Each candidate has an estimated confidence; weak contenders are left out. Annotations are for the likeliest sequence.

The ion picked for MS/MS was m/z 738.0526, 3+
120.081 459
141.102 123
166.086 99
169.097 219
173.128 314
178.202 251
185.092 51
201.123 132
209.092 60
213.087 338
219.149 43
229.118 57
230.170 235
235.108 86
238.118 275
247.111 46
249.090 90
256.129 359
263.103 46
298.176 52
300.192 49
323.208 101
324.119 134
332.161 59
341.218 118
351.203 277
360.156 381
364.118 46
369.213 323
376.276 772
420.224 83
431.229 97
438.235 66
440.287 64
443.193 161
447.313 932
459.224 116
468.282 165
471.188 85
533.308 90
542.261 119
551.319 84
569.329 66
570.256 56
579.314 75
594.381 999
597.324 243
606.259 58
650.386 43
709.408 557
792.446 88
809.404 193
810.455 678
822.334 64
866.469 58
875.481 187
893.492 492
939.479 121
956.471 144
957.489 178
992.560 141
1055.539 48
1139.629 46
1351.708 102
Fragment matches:
y1 376.28
y2 447.31
y3 594.38
y4 709.41
y5 810.46
y6 957.49
b2 201.12
b3 298.18
b4 369.21
b6 569.33
y5-H2O 792.45
y6-CH4SO 893.49
y6-H2O 939.48
y7-CH4SO 992.56
y8-CH4SO 1139.63
y10-CH4SO 1351.71
b4-H2O 351.20
b5-H2O 438.24
b6-H2O 551.32
b7-H2O 650.39
a2 173.13
a4 341.22
int. PA-CO 141.10
int. PA 169.10
int. PD-CO 185.09
int. PD 213.09
int. VE 229.12
int. DF-CO 235.11
int. PAS-H2O 238.12
int. VM[+15.9949] 247.11
int. M[+15.9949]T 249.09
int. PAS 256.13
int. DF 263.10
int. SLV 300.19
int. PDF 360.16
int. M[+15.9949]TD 364.12
int. PDFV 459.22
int. PASLV 468.28
int. PASLVE 597.32
int. PDFVM[+15.9949] 606.26
imm(F) 120.08
intact tag 230.17
Interpretation: SLPASLVEPDFVM[+15.9949]TDFAK[+229.1629]
Reliability: confident
Other possibilities: nothing close
Modified residues: oxidation on M13 and a TMT 6/10/11-plex tag on K18; Elemental formula: C98[13C]4H159N20[15N]O31S; Precursor mass error: +1.1 ppm; Bond coverage: 10 of 17; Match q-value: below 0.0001; From protein: Ubiquitin-like modifier-activating enzyme 1 (Uba1, Q02053)

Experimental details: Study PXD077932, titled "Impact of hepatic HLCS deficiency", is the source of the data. In terms of species, the sample is from Mus musculus. Sample details: run type: fraction series; material: liver; genotype: Hlcs floxed; time: 24 h fasted; tmt mix: eGFP-injected control and iCre-injected Hlcs liver knockout; fraction: 14. Proteins were subjected to digestion with trypsin. Setup: Orbitrap Fusion Lumos, HCD.